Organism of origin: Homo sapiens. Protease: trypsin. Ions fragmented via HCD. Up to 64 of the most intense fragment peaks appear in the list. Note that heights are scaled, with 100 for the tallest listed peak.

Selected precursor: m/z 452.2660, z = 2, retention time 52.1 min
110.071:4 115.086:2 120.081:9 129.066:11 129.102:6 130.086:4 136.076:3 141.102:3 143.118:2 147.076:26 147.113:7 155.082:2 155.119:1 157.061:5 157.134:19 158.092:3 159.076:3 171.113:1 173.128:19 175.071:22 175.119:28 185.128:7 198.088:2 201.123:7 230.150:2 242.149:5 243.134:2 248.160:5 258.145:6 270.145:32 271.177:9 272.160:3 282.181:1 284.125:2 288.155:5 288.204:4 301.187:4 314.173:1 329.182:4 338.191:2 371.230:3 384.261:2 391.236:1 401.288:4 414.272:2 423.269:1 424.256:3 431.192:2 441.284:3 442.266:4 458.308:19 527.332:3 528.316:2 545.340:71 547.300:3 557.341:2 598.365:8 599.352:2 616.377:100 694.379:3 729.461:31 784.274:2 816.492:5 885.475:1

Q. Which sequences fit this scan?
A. SSLASGLLR
ID confidence: 99%

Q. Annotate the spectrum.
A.
y1 175.12
y2 288.20
y3 401.29
y4 458.31
y5 545.34
y6 616.38
y7 729.46
y8 816.49
b2 175.07
b3 288.16
y1-NH3 158.09
y2-NH3 271.18
y3-NH3 384.26
y4-NH3 441.28
y5-H2O 527.33
y5-NH3 528.32
y6-H2O 598.37
y6-NH3 599.35
b2-H2O 157.06
b3-H2O 270.15
a2 147.08
int(GL-CO) 143.12
int(LA-CO) 157.13
int(AS) 159.08
int(GL) 171.11
int(SL-CO) 173.13
int(LA) 185.13
int(SL) 201.12
int(SGL) 258.15
int(SLA) 272.16
int(LASG) 329.18
int(SGLL) 371.23

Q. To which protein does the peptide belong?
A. ATP-binding cassette sub-family C member 6 (ABCC6, O95255), residues 1306 to 1314.

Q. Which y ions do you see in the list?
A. y1, y2, y3, y4, y5, y6, y7 and y8.